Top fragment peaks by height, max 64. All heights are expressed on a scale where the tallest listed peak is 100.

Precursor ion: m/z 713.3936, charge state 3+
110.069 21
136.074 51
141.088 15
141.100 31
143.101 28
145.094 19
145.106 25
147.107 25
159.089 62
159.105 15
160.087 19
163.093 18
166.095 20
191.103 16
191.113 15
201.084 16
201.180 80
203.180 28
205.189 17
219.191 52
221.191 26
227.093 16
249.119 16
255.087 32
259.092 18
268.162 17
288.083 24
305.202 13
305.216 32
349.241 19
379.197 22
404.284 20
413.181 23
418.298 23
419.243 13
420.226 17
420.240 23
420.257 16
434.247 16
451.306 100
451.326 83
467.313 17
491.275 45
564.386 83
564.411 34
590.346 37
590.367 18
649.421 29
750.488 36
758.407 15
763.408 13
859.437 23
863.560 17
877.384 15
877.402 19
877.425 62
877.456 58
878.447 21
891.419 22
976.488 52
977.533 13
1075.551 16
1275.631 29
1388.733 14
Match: (itraq8)-DAVGN(deam)DVVAELWLK(itraq8), 95%
Mods: an iTRAQ 8-plex tag on the N-terminus, deamidation on N5 and an iTRAQ 8-plex tag on K14; Formula: C83[13C]14H156N22[15N]2O29; Monoisotopic mass: 2137.1880 Da; Error: -13.6 ppm; Explained intensity: 31%; Bond coverage: 10 of 13; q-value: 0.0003
Ion assignments:
159.089 → Imm-W
288.083 → internal GN(deam)D
305.216 → cleaved tag
420.240 → b_1
451.326 → y_1
491.275 → b_2
564.411 → y_2
590.346 → b_3
750.488 → y_3
863.560 → y_4
877.425 → b_6
976.488 → b_7
1075.551 → b_8
1275.631 → b_10
1388.733 → b_11

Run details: In terms of species, the sample is from Arachis hypogaea. Recorded for this sample: run type: fraction series; material: shell; extract: high-pH reversed-phase peptide fraction; itraq channels: mixed treatment conditions. The digestion used trypsin. The experiment used TripleTOF 5600 as its mass spectrometer.